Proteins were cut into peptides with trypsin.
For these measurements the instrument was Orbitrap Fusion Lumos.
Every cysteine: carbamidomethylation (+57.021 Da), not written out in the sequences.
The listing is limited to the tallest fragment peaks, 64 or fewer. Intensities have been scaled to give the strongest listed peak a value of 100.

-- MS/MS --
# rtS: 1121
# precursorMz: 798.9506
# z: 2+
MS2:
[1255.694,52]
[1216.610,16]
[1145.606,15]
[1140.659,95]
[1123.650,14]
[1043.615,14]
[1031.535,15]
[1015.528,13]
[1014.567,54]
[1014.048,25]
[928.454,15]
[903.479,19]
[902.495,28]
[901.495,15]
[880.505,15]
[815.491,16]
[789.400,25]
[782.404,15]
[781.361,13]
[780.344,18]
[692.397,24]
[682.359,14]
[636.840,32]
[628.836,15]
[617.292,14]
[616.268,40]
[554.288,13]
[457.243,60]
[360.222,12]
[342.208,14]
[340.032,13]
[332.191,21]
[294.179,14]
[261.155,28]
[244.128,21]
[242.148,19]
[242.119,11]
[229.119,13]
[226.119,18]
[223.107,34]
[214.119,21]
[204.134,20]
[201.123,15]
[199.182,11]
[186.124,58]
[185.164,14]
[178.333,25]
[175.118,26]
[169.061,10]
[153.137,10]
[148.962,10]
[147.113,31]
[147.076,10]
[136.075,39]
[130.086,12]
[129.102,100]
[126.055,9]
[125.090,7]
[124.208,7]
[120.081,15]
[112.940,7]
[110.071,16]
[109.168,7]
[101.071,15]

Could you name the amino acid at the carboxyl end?
Lysine, i.e. K.

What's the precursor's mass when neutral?
From (m/z − 1.00728) × 2 we get 1595.887 Da.

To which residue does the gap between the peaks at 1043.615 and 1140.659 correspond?
The peaks are 97.044 apart, matching proline (P) with residue mass 97.053.

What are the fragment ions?
147.11 [y1], 261.16 [y2], 360.22 [y3], 815.49 [y7], 1043.62 [y9], 1140.66 [y10], 1255.69 [y11], 692.40 [y12++], 214.12 [b2], 342.21 [b3], 457.24 [b4], 554.29 [b5], 782.40 [b7], 129.10 [y1-H2O], 130.09 [y1-NH3], 244.13 [y2-NH3], 1123.65 [y10-NH3], 186.12 [a2], 101.07 [imm Q]

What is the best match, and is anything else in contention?
  NVKDPVEIQTLVNK: high, 99%